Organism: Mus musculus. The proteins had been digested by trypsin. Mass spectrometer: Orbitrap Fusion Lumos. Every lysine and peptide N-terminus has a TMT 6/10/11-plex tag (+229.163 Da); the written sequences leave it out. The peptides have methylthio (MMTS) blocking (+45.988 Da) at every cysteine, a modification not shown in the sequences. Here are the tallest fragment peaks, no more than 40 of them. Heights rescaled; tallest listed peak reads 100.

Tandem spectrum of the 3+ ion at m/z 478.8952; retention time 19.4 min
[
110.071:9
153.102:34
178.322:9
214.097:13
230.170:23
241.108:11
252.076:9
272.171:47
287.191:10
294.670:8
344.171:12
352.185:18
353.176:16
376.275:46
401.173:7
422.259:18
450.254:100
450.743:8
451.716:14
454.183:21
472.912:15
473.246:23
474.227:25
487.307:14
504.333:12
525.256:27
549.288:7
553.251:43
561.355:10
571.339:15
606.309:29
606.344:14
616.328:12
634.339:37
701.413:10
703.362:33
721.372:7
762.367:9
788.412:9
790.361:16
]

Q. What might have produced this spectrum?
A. GYPSPGAHS[Phospho]PR [high]

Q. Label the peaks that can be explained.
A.
- y2 +PR, 272.171
- y7^2, 401.173
- b1 +G, 287.191
- b2 +Y, 450.254
- b4 +PS, 634.339
- b6 +PG, 788.412
- y5-98, 549.288
- y6-98, 606.309
- y7-98, 703.362
- y7-98^2, 352.185
- b4-18, 616.328
- a2, 422.259
- a4, 606.344
- imm. H, 110.071
- cleaved tag, 230.170

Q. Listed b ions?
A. b1, b2, b4 and b6.

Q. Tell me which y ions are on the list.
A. y2 and y7.